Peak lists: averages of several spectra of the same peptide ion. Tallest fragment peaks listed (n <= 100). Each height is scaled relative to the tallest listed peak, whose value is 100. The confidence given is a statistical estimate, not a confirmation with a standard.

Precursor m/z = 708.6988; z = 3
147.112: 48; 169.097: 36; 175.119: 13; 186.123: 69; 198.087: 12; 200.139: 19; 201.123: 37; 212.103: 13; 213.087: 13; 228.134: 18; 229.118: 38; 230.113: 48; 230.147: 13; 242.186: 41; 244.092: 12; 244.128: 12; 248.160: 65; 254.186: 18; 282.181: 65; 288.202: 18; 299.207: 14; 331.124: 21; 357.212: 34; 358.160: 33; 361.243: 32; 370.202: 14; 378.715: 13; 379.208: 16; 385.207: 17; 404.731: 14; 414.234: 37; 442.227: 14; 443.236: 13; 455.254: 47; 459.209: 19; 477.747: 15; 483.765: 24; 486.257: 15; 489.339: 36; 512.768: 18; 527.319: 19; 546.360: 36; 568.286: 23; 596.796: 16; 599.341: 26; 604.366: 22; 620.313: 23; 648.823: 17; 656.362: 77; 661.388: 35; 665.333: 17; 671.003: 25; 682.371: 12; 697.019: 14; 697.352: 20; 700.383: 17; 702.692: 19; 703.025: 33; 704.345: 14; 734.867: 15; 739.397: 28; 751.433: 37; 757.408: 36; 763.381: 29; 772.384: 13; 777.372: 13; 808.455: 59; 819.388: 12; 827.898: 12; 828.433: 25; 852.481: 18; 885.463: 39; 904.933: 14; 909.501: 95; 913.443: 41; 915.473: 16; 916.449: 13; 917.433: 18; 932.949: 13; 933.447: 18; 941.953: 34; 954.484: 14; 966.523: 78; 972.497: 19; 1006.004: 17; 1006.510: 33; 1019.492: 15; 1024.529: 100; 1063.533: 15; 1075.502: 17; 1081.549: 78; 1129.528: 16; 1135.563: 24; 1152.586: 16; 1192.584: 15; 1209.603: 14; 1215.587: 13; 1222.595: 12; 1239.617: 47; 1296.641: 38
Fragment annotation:
y1: 147.11
y2: 248.16
y3: 361.24
y4: 489.34
y5: 604.37
y6: 751.43
y7: 852.48
y8: 909.50
y8^2+: 455.25
y9: 1024.53
y9^2+: 512.77
y10: 1152.59
y11: 1239.62
y11^2+: 620.31
y13^2+: 734.87
y16^2+: 913.44
y17^2+: 1006.00
y17^3+: 671.00
b2: 299.21
b3: 414.23
b4: 527.32
b5: 656.36
b6: 757.41
b6^2+: 379.21
b7: 885.46
b7^2+: 443.24
b8: 972.50
b10: 1215.59
y2-H2O: 230.15
y9-H2O: 1006.51
y10-NH3: 1135.56
y10-NH3^2+: 568.29
y11-NH3: 1222.60
y16-NH3^2+: 904.93
b2-NH3: 282.18
b6-H2O: 739.40
b6-H2O^2+: 370.20
b8-H2O: 954.48
b8-H2O^2+: 477.75
p-H2O^3+: 702.69
p-NH3^3+: 703.03
internal DL-CO: 201.12
internal TQ-H2O: 212.10
internal DL: 229.12
internal TQ: 230.11
internal KL: 242.19
internal QD: 244.09
internal DK: 244.13
internal SQD: 331.12
internal DKL: 357.21
internal DLE: 358.16
internal DLET: 459.21
Ranking:
* LK[Carbamidomethyl]DLETQSQDGTFDKLTK, probability 65%
* [Carbamidomethyl]-LKDLETQSQDGTFDKLTK, probability 15%
* LKDLE[Carbamidomethyl]TQSQDGTFDKLTK, probability 10%
* LKD[Carbamidomethyl]LETQSQDGTFDKLTK, probability 10%
The peaks do not settle the modification site.
From protein: Small ribosomal subunit protein uS2 (rpsB, P0A7V0)
Protein's organism: Escherichia coli

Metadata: The sample comes from Escherichia coli. Which fragmentation method? HCD.